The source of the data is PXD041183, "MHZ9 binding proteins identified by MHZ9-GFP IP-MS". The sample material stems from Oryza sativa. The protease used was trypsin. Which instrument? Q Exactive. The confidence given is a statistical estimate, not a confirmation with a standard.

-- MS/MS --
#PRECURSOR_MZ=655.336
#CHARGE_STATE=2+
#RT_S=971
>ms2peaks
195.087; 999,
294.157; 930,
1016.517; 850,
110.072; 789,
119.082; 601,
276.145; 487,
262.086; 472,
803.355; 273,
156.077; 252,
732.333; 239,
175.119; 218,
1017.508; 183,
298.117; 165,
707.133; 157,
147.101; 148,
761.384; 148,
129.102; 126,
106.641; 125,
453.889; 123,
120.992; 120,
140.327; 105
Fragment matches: 110.07 immonium H, 175.12 y1, 195.09 b2, 276.15 b3-H2O, 294.16 b3, 761.38 y8, 1016.52 y11
Call: HGVPSAVGSANASR
Certainty: 75%
Runners-up: anything else [25%]
Precursor neutral mass: 1308.657 Da